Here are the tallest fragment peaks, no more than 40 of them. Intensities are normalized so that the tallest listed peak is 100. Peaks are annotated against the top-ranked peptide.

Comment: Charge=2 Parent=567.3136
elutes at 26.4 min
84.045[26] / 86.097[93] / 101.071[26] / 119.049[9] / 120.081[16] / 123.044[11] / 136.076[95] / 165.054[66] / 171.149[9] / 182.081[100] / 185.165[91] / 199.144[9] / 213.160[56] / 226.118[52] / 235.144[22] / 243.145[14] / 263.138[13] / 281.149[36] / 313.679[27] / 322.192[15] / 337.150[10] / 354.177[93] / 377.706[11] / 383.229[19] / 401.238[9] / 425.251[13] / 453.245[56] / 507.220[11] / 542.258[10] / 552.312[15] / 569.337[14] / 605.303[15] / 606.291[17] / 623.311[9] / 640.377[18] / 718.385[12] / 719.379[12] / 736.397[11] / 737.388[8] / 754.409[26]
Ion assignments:
182.08  y1 +Y
281.15  y2 +V
213.16  b2 +IV
401.24  b4 +ST
754.41  b7 +PQQ
263.14  y2-H2O
383.23  b4-H2O
736.40  b7-H2O
737.39  b7-NH3
185.17  a2
171.15  internal-VV-CO
199.14  internal-VV
226.12  internal-PQ
354.18  internal-PQQ
453.25  internal-PQQV
552.31  internal-PQQVV
84.05  immonium Q-NH3
86.10  immonium L/I
101.07  immonium Q
136.08  immonium Y
Suggested sequence: IVSTPQQVVY
ID confidence: 0.99
Modified residues: none
Formula: C52H84N12O16
Monoisotopic mass: 1132.6128 Da
Backbone bonds with an ion: 5 of 9
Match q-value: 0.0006
Protein: Fondue, isoform B (fon, Q9VIX7)
Position in protein: 240-249
Taxon: Drosophila melanogaster

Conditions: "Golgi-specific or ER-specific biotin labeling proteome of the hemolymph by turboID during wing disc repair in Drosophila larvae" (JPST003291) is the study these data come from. Taxon: Drosophila melanogaster. Experimental condition: material: larval hemolymph; genotype: fat body Mgat2-V5-TurboID (Golgi-targeted); treatment: wing disc ablation. The peptides result from digestion with trypsin. Measured on Q Exactive (HCD).